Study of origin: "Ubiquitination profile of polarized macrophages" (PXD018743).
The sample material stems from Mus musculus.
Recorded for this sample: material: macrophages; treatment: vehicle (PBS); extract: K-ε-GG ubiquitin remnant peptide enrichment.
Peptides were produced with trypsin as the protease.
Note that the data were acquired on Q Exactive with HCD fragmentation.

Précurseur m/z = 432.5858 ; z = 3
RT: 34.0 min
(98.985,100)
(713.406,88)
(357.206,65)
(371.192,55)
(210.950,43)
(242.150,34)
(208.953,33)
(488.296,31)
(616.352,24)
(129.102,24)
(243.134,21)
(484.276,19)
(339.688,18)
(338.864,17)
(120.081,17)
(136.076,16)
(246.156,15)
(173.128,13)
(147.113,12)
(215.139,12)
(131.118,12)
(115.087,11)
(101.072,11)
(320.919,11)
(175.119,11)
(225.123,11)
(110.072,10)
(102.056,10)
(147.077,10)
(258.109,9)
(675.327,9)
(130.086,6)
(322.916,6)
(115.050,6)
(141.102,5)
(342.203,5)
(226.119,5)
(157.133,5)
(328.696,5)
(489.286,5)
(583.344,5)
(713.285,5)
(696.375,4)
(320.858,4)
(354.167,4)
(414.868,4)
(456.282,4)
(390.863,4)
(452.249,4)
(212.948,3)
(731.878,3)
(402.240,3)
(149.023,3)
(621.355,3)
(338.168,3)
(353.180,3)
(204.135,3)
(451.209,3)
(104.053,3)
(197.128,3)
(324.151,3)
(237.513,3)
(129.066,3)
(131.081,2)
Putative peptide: IQELVPQK[GG]AR (99%)
Modifications: a diglycine remnant of ubiquitin on K8; Monoisotopic mass: 1294.7357 Da; Share of listed intensity explained: 50%; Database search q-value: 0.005; Protein: E3 ubiquitin-protein ligase RFWD3 (Rfwd3, Q8CIK8); Organism: Mus musculus; Precursor neutral mass: 1294.736 Da; Stretches of unproven order: I1-Q2
Peak labels:
y5	713.41
y5++	357.21
b3	371.19
b2	242.15
y3	488.30
y4	616.35
int(EL)	243.13
b4	484.28
y2	246.16
int(EL-CO)	215.14
imm(Q)	101.07
y1	175.12
b2-NH3	225.12
imm(E)	102.06
int(QE)	258.11
int(ELV)	342.20
int(PQ)	226.12
b5	583.34
y5-NH3	696.38
b3-NH3	354.17
a4	456.28
b3-H2O	353.18
int(VP)	197.13